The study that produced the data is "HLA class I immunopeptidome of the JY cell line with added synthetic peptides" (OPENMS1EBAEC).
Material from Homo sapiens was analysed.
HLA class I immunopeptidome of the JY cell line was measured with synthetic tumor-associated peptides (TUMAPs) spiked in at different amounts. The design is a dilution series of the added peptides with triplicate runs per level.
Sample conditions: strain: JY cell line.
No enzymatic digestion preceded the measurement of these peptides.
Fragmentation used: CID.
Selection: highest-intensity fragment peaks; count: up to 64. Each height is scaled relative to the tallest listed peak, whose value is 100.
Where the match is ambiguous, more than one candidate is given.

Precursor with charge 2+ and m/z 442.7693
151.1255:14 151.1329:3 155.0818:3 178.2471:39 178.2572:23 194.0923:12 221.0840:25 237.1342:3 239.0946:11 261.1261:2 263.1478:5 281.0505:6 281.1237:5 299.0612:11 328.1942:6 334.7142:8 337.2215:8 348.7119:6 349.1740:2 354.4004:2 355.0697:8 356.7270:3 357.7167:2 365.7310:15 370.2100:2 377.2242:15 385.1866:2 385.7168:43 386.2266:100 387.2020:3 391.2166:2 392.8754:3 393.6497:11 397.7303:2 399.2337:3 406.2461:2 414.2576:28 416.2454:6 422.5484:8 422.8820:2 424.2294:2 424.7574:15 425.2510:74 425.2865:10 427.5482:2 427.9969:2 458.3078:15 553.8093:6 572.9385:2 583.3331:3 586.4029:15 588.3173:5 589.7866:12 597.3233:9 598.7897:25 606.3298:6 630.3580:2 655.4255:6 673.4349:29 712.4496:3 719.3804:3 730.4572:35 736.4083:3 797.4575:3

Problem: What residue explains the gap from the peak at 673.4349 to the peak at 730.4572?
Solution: The separation is 57.0223, consistent with glycine (G) at residue mass 57.0215.

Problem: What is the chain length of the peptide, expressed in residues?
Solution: The peptide has 9 residues.

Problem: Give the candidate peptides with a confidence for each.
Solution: GPGSKRLGI
Estimated probability: 99%

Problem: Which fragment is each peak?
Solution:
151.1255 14 ?
151.1329 3 ?
155.0818 3 b2+
178.2471 39 ?
178.2572 23 ?
194.0923 12 b3-H2O+
221.0840 25 ?
237.1342 3 ?
239.0946 11 ?
261.1261 2 ?
263.1478 5 ?
281.0505 6 ?
281.1237 5 b4-H2O+
299.0612 11 ?
328.1942 6 ?
334.7142 8 ?
337.2215 8 y6++
348.7119 6 b7++
349.1740 2 ?
354.4004 2 ?
355.0697 8 ?
356.7270 3 y7-H2O++
357.7167 2 ?
365.7310 15 y7++
370.2100 2 internal-PGSK
377.2242 15 b8++
385.1866 2 ?
385.7168 43 ?
386.2266 100 ?
387.2020 3 ?
391.2166 2 ?
392.8754 3 ?
393.6497 11 ?
397.7303 2 ?
399.2337 3 ?
406.2461 2 ?
414.2576 28 y8++
416.2454 6 ?
422.5484 8 ?
422.8820 2 ?
424.2294 2 ?
424.7574 15 ?
425.2510 74 ?
425.2865 10 ?
427.5482 2 ?
427.9969 2 ?
458.3078 15 y4+
553.8093 6 ?
572.9385 2 ?
583.3331 3 b6+
586.4029 15 y5+
588.3173 5 ?
589.7866 12 ?
597.3233 9 ?
598.7897 25 ?
606.3298 6 ?
630.3580 2 ?
655.4255 6 y6-H2O+
673.4349 29 y6+
712.4496 3 y7-H2O+
719.3804 3 ?
730.4572 35 y7+
736.4083 3 b8-NH3+
797.4575 3 ?

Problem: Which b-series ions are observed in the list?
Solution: b2, b6, b7 and b8.

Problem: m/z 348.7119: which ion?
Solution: The peak at m/z 348.7119 is the ion b7++, which here means the first 7 residues (GPGSKRL), charge 2+.